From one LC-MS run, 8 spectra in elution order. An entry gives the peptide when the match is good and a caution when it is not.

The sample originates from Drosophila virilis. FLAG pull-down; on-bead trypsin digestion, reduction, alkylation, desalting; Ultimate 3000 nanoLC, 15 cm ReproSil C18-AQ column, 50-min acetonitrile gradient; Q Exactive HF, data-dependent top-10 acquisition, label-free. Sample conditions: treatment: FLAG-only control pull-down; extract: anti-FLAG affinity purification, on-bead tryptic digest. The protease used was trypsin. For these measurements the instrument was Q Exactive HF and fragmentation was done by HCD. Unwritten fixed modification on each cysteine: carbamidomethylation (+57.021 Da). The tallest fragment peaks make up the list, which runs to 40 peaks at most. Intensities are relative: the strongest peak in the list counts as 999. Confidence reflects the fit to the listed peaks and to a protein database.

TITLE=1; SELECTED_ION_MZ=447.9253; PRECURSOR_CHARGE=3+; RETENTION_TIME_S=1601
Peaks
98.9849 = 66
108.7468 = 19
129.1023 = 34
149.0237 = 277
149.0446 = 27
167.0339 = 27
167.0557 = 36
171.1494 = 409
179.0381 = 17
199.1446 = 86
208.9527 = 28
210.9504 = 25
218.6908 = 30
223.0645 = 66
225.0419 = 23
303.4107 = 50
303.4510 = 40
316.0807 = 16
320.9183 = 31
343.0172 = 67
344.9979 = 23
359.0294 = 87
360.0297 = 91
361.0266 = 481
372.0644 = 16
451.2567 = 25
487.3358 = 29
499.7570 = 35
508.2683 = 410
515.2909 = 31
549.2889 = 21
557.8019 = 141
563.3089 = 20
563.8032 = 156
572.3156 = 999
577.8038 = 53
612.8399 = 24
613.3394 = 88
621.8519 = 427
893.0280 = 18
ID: VVNQREEALRK, probability 0.95
Mods: none
Theoretical neutral mass: 1340.7524 Da
Peak annotations:
y1-H2O: 129.10
a2: 171.15
b2: 199.14
y4: 487.34
y8^2: 515.29
y9-H2O^2: 563.31
y9-NH3^2: 563.80
y9^2: 572.32
y10-H2O^2: 612.84
y10-NH3^2: 613.34
y10^2: 621.85

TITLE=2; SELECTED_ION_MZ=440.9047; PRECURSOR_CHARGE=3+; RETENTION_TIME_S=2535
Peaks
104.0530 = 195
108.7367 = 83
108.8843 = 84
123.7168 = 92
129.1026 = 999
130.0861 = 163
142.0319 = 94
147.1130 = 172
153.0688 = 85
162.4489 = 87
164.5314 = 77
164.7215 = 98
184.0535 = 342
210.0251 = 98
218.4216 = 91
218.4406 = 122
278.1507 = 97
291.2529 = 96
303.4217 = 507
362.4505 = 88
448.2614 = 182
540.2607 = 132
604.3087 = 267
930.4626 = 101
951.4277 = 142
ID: LKKMEQDGLMK, probability 0.99
Mods: none
Theoretical neutral mass: 1319.6941 Da
Peak annotations:
M immonium: 104.05
y1-H2O: 129.10
y1-NH3: 130.09
y1: 147.11
y2: 278.15
y4: 448.26
y9^2: 540.26
y10^2: 604.31
b8: 930.46
y8: 951.43

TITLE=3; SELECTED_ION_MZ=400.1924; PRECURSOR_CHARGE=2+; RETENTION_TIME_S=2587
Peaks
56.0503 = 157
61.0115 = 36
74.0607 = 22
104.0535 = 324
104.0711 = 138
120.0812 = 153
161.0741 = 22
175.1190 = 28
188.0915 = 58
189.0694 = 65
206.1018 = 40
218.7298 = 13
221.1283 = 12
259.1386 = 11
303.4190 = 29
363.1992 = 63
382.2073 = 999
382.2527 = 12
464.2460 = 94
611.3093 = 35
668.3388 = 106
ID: MGFTSTR, probability 0.95
Mods: none
Theoretical neutral mass: 798.3694 Da
Peak annotations:
T immonium: 74.06
M immonium: 104.05
F immonium: 120.08
a2: 161.07
y1: 175.12
b2: 189.07
y2-NH3: 259.14
y3: 363.20
y4: 464.25
y5: 611.31
y6: 668.34

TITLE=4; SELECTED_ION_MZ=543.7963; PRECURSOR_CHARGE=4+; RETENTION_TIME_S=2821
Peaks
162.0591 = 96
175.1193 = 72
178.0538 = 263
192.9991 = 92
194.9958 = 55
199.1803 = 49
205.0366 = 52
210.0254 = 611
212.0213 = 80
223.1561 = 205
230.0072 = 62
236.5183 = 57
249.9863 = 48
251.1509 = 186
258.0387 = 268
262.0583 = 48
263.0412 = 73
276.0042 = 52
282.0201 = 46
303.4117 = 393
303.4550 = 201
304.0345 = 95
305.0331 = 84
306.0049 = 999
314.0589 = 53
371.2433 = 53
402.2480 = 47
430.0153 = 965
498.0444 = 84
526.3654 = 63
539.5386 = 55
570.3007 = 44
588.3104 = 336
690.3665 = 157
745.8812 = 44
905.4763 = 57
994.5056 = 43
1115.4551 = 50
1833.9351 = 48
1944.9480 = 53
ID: HLITSLQNHNGQLKGEVQR, probability 0.85
Mods: none
Theoretical neutral mass: 2171.1559 Da
Peak annotations:
y1: 175.12
a2: 223.16
b2: 251.15
y3: 402.25
precursor-NH3^4: 539.54
y5-H2O: 570.30
y5: 588.31
y12^2: 690.37
y13-NH3^2: 745.88

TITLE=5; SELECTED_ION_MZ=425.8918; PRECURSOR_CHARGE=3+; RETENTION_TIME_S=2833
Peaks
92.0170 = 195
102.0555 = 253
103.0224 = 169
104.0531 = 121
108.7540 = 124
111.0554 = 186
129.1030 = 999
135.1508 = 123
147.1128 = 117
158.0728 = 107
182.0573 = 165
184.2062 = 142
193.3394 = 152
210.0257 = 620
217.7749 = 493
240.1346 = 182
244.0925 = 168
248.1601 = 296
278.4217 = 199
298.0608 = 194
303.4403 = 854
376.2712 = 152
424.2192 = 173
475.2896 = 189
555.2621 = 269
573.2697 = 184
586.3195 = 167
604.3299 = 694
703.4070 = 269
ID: EKPSMVENLTK, probability 0.98
Mods: none
Theoretical neutral mass: 1274.6540 Da
Peak annotations:
a1: 102.06
M immonium: 104.05
y1-H2O: 129.10
y1: 147.11
b2-H2O: 240.13
y2: 248.16
b4-H2O: 424.22
y4: 475.29
b5-H2O: 555.26
b5: 573.27
y5-H2O: 586.32
y5: 604.33

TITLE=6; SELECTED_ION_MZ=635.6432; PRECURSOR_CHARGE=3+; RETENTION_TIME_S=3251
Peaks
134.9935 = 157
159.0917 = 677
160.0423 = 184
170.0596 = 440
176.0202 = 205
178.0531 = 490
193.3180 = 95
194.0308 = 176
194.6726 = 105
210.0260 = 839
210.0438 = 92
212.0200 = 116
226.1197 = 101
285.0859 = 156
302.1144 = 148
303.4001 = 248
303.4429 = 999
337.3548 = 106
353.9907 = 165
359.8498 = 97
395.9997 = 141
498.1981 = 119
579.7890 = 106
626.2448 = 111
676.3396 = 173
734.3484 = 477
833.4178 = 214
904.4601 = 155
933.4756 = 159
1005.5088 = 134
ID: WDVNQKETAVNMDNIK, probability 0.90
Mods: none
Theoretical neutral mass: 1903.9098 Da
Peak annotations:
W immonium: 159.09
b2: 302.11
b4-NH3: 498.20
y6: 734.35
y7: 833.42
y8: 904.46
y9: 1005.51

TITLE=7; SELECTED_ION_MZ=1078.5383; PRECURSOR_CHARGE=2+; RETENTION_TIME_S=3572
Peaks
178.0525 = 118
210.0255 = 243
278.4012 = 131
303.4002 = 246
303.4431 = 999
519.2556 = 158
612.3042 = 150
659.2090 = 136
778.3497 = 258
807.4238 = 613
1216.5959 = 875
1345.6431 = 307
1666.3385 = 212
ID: VLNANADIEPELVCVNSNGK, probability 0.60
Peak annotations:
y5: 519.26
y7: 778.35
y11: 1216.60
y12: 1345.64

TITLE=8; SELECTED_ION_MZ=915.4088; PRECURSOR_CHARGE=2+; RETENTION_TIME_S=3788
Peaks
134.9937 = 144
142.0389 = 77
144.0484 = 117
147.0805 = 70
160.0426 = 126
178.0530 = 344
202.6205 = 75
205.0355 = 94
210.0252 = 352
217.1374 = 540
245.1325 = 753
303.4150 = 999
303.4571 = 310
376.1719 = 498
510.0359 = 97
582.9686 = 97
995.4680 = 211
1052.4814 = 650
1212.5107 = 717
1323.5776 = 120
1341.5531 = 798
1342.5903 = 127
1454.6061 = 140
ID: MLMIECGPLCTYGER, probability 0.90
Mods: only the fixed ones
Theoretical neutral mass: 1828.7980 Da
Peak annotations:
a2: 217.14
b2: 245.13
b3: 376.17
y8: 995.47
y9: 1052.48
y10: 1212.51
y11: 1341.55